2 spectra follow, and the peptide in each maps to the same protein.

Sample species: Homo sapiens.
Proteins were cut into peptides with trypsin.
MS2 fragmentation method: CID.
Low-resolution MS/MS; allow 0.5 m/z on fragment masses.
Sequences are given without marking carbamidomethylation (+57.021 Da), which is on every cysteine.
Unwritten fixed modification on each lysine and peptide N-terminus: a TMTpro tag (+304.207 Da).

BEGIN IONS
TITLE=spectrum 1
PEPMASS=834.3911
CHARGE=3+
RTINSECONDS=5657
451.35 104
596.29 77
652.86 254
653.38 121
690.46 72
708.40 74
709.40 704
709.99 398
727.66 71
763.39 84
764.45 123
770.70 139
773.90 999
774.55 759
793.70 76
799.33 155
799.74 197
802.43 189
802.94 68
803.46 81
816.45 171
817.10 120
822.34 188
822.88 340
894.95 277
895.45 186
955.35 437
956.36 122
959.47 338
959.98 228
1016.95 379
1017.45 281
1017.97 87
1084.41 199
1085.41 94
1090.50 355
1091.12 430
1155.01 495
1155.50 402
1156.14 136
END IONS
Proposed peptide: EIETYHNLLEGGQEDFESS (0.99)
Fragment assignments:
- b10++, 773.90
- b9++, 709.40
- b17++, 1155.01
- y9, 955.35
- b15++, 1016.95
- b16++, 1090.50
- b14++, 959.47
- b13++, 894.95
- b8++, 652.86
- y10, 1084.41
- b11++, 802.43
- y9 isotope, 956.36
- y10 isotope, 1085.41
- b7++, 596.29
- b11-H2O++, 793.70

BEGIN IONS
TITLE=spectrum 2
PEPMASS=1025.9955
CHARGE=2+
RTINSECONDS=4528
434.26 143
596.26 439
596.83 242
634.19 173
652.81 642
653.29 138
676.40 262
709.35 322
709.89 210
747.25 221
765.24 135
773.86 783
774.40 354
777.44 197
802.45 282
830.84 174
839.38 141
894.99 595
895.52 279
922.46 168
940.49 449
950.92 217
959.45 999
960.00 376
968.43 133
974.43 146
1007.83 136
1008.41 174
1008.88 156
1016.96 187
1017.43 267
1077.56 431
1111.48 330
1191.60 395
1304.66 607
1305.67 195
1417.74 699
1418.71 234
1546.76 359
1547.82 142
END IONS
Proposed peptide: EIETYHNLLEGGQED (0.99)
Fragment assignments:
- b14++, 959.45
- b10++, 773.86
- b9, 1417.74
- b8++, 652.81
- b8, 1304.66
- b13++, 894.99
- b5, 940.49
- b7++, 596.26
- b6, 1077.56
- b7, 1191.60
- b10, 1546.76
- y10, 1111.48
- b9++, 709.35
- b11++, 802.45
- b3, 676.40
- b9 isotope, 1418.71
- y7, 747.25
- b4, 777.44
- b8 isotope, 1305.67
- p-H2O++, 1016.96
- b12++, 830.84
- y6, 634.19
- b5-H2O, 922.46
- y9, 974.43
- b1, 434.26
- b10 isotope, 1547.82

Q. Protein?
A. Keratin, type I cytoskeletal 9 (KRT9, P35527).

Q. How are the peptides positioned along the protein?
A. EIETYHNLLEGGQED (450-464), EIETYHNLLEGGQEDFESS (450-468).

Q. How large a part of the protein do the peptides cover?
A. 19 out of 623 residues (3%).